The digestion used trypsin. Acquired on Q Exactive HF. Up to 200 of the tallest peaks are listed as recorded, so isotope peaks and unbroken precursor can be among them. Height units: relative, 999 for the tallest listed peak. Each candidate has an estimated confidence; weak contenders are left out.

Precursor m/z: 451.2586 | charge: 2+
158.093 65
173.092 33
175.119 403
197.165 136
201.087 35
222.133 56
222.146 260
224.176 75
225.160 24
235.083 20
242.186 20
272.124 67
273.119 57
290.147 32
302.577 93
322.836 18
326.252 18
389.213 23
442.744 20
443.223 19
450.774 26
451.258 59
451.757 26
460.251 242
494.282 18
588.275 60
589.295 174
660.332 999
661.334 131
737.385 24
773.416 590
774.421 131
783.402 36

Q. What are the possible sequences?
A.
1) KLAEAVDR 99%

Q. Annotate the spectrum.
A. 158.093 [y1-NH3]; 173.092 [int. AE-CO]; 175.119 [y1]; 201.087 [int. AE]; 224.176 [b2-H2O]; 225.160 [b2-NH3]; 242.186 [b2]; 272.124 [int. AEA]; 273.119 [y2-NH3]; 290.147 [y2]; 389.213 [y3]; 442.744 [precursor-NH3²⁺]; 443.223 [y4-NH3]; 451.258 [precursor²⁺]; 451.757 [precursor²⁺+i]; 460.251 [y4]; 589.295 [y5]; 660.332 [y6]; 661.334 [y6+i]; 773.416 [y7]; 774.421 [y7+i]

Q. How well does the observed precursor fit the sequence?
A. With a calculated m/z of 451.2587, the error comes to -0.3 ppm.

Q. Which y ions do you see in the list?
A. y1, y2, y3, y4, y5, y6 and y7.